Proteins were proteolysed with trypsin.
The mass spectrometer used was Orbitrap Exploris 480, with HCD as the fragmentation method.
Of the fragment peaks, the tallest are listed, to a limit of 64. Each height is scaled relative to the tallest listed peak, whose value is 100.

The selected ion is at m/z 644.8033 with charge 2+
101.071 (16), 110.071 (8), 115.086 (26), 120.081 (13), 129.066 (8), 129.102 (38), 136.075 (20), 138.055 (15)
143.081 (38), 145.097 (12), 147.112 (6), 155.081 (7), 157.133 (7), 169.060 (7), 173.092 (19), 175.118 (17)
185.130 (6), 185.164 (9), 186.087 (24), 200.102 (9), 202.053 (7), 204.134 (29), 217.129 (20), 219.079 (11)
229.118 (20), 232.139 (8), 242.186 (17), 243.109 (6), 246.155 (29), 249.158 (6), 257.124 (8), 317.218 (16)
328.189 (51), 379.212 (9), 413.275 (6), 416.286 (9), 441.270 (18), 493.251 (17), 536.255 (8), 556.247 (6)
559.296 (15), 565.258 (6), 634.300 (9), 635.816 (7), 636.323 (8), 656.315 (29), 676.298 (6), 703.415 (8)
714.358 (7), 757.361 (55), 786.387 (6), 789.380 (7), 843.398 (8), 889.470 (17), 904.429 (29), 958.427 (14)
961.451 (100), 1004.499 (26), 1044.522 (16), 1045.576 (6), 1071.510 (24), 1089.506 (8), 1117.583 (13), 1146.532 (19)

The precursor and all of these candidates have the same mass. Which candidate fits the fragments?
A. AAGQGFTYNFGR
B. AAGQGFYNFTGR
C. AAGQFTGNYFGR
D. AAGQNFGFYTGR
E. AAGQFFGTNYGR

Choice A, AAGQGFTYNFGR. Compare the matched b and y ions: 12 for A, 9 for B, 9 for C, 7 for D and 7 for E.

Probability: 99%
Peaks accounted for:
* 175.118 = y1
* 232.139 = y2
* 379.212 = y3
* 493.251 = y4
* 656.315 = y5
* 757.361 = y6
* 904.429 = y7
* 961.451 = y8
* 1089.506 = y9
* 1146.532 = y10
* 143.081 = b2
* 200.102 = b3
* 536.255 = y9-H2O^2+
* 565.258 = y10-NH3^2+
* 115.086 = a2
* 129.066 = int AG
* 186.087 = int GQ
* 243.109 = int GQG
* 257.124 = int AGQ
* 101.071 = Imm-Q
* 120.081 = Imm-F
* 136.075 = Imm-Y